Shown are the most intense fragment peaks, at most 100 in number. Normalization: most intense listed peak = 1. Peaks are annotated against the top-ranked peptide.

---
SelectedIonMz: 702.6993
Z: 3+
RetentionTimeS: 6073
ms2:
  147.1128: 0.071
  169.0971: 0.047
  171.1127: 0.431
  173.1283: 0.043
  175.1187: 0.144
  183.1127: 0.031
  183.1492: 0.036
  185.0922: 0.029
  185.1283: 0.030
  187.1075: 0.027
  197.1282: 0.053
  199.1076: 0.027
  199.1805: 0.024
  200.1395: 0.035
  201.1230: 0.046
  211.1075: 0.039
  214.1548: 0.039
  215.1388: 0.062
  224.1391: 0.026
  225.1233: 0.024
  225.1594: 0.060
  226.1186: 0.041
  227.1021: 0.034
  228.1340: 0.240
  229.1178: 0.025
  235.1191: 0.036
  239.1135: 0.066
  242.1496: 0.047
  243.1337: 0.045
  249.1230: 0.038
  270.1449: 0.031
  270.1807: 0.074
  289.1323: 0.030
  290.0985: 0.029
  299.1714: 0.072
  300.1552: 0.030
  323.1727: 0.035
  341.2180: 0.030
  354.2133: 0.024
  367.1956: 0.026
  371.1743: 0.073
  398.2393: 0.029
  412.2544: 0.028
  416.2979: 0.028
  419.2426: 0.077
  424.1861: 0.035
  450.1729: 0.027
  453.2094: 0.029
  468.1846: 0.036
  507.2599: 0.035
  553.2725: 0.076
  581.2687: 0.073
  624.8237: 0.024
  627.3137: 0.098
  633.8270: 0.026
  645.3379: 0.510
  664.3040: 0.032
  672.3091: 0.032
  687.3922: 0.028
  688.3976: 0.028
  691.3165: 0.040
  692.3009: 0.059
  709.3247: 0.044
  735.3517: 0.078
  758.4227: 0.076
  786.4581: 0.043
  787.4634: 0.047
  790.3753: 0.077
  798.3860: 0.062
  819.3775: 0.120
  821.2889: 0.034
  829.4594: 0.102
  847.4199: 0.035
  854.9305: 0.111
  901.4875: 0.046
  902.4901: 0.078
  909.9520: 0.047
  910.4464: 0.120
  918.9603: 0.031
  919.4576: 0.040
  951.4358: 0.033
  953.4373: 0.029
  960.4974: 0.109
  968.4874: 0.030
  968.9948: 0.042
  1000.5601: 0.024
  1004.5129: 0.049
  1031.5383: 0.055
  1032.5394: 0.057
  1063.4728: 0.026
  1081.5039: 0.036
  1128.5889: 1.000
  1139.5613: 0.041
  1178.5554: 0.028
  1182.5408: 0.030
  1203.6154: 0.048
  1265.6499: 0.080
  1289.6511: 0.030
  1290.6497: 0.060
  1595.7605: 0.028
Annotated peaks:
y1 +R: 175.1187
y3 +LM: 419.2426
y5 +PE: 645.3379
y5^2: 323.1727
y6 +I: 758.4227
y7 +A: 829.4594
y8 +M: 960.4974
y9 +A: 1031.5383
y10 +P: 1128.5889
y11 +H: 1265.6499
y14 +NDT: 1595.7605
y14^2: 798.3860
y15^2 +L: 854.9305
y16^2 +Q: 918.9603
y17^2 +V: 968.4874
b2 +VA: 171.1127
b3 +V: 270.1807
b4 +Q: 398.2393
y2-17: 289.1323
y16-18^2: 909.9520
y16-17^2: 910.4464
internal PA: 169.0971
internal AI: 185.1283
internal PE-28: 199.1076
internal VQ-28: 200.1395
internal QL-28: 214.1548
internal EL-28: 215.1388
internal EL-18: 225.1233
internal PE: 227.1021
internal VQ: 228.1340
internal HP: 235.1191
internal TH: 239.1135
internal QL: 242.1496
internal EL: 243.1337
internal AVQ: 299.1714
internal VQL: 341.2180
internal PAMA: 371.1743
internal AVQL: 412.2544
internal NDTH: 468.1846
y16^2 13C: 919.4576
y17^2 13C: 968.9948
y9 13C: 1032.5394
Proposed sequence: VAVQLNDTHPAMAIPELMR
ID confidence: near certain
Modifications: none | Formula: C91H152N26O27S2 | Calculated monoisotopic mass: 2105.0762 Da | Error: -0.0 ppm | Matched intensity: 64% | Source protein: Alpha-1,4 glucan phosphorylase (pygl, A0A8C4IMS3) | Protein's organism: Dicentrarchus labrax

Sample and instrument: The origin of the sample is Dicentrarchus labrax. Sample conditions: material: liver; time: 85 days of feeding. Enzyme: trypsin. Data were collected on Q Exactive.